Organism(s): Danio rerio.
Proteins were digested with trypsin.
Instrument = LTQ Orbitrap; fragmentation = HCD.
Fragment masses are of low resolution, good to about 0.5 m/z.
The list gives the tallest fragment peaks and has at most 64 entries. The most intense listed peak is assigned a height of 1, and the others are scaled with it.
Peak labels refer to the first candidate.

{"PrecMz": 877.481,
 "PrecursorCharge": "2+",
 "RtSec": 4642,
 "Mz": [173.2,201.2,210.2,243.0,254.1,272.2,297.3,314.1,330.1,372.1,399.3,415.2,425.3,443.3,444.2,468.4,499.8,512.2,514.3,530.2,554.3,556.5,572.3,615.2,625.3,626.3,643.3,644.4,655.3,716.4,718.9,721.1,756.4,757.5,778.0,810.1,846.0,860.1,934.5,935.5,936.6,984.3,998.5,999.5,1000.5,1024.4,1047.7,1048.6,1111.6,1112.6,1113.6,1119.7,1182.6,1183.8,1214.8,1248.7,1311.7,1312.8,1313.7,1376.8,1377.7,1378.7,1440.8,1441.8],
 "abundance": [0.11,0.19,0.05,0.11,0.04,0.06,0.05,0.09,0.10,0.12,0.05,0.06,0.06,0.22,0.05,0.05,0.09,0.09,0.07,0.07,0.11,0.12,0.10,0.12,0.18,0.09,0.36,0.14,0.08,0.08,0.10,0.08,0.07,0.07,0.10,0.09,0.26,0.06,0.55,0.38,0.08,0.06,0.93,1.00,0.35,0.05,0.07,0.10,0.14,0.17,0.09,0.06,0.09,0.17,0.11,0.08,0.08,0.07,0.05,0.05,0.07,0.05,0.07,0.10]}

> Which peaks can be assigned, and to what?
272.2 -> y(2) +PR, 655.3 -> y(6), 998.5 -> y(9) +PM[Oxidation]V, 499.8 -> y(9)^2+, 1111.6 -> y(10) +I, 556.5 -> y(10)^2+, 1311.7 -> y(12) +EA, 1440.8 -> y(13) +E, 721.1 -> y(13)^2+, 201.2 -> b(2) +SI, 314.1 -> b(3) +I, 443.3 -> b(4) +E, 572.3 -> b(5) +E, 643.3 -> b(6) +A, 756.4 -> b(7) +I, 254.1 -> y(2)-H2O, 297.3 -> b(3)-NH3, 425.3 -> b(4)-H2O, 625.3 -> b(6)-H2O, 173.2 -> a(2), 415.2 -> a(4), 554.3 -> y(5) or b(5)-H2O, 1182.6 -> y(11) or b(11)-H2O, 444.2 -> b(4) 13C, 626.3 -> b(6)-H2O 13C, 644.4 -> b(6) 13C, 1312.8 -> y(12) 13C

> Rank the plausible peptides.
SIIEEAIPM[Oxidation]VTGPKPR
Chance of being right: 0.99